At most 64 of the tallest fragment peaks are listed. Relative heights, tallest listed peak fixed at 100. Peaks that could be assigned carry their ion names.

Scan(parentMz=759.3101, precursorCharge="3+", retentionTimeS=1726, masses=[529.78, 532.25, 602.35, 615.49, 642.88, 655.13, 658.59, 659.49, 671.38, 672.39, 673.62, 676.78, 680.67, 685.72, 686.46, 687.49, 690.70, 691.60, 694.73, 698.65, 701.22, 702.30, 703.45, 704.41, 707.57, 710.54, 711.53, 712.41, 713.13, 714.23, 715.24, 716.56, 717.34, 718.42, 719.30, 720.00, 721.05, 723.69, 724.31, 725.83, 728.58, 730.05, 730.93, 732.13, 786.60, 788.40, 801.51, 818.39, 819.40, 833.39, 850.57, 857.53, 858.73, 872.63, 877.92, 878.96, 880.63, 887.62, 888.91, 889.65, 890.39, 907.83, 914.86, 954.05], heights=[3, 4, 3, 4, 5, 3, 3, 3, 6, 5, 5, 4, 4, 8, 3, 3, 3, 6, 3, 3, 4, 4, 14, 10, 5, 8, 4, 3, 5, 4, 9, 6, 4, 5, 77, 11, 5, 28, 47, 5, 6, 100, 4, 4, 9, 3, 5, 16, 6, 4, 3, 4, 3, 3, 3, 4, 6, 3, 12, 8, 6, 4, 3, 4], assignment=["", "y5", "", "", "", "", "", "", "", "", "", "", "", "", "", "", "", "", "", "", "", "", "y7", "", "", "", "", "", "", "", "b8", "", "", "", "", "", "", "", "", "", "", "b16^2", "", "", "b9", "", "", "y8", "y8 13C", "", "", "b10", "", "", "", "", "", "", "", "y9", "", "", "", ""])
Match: AANNTADGAAGDGDWADGNGNADR (90%)
Modified residues: none | Formula: C88H130N32O40 | Monoisotopic mass: 2274.9122 Da | Mass error: -1.6 ppm | Share of listed intensity explained: 30% | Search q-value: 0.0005 | Source protein: Protein lingerer (lig, Q86S05) | Residues: 141-164 | Precursor neutral mass: 2274.908 Da | Order not shown by the fragments: A1-G8, G11-W15, G18-N19, G20-R24

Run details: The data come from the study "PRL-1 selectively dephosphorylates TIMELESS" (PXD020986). The sample is from Drosophila melanogaster. Recorded for this sample: strain: S2; material: cells, immunoprecipitated gel band. Digestion of the proteins employed trypsin. Instrument: LTQ Orbitrap Elite (fragmentation by CID). The fragment scans are low resolution (about ±0.5 m/z).